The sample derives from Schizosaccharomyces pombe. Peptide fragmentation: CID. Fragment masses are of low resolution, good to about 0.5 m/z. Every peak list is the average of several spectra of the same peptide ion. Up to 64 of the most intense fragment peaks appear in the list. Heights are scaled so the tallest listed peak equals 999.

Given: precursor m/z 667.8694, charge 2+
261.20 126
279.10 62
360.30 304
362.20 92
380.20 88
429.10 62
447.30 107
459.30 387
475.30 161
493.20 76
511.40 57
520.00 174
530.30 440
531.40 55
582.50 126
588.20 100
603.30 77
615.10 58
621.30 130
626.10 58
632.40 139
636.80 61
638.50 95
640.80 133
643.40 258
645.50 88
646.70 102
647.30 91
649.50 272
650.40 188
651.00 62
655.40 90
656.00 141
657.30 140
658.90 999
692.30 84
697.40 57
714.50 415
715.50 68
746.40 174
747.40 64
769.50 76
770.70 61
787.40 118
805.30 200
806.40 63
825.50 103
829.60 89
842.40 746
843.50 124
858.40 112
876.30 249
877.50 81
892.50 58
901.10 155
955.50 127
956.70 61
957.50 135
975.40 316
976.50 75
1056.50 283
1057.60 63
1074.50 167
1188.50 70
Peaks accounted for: y2 +NK at 261.20; y3 +V at 360.30; y4 +V at 459.30; y5 +A at 530.30; y6 +L at 643.40; y7 +A at 714.50; y8 +Q at 842.40; y9 +I at 955.50; b2 +YD at 279.10; b3 +T at 380.20; b4 +I at 493.20; b5 +Q at 621.30; b6 +A at 692.30; b7 +L at 805.30; b8 +A at 876.30; b9 +V at 975.40; b10 +V at 1074.50; b11 +N at 1188.50; y7-NH3 at 697.40; y8-NH3 at 825.50; b3-H2O at 362.20; b4-H2O at 475.30; b5-H2O at 603.30; b7-H2O at 787.40; b8-H2O at 858.40; b9-H2O at 957.50; y10 or b10-H2O at 1056.50; precursor-H2O^2 at 658.90; y5+i at 531.40; y7+i at 715.50; b7+i at 806.40; y8+i at 843.50; b9+i at 976.50
Candidate: YDTIQALAVVNK, probability 0.99
Modified residues: none
Molecular formula: C60H99N15O19
Calculated monoisotopic mass: 1333.7242 Da
Protein: Aspartate--tRNA ligase, cytoplasmic (dps1, O74407)
Residues: 132-143
Organism: Schizosaccharomyces pombe
Order taken from the database: Y1-D2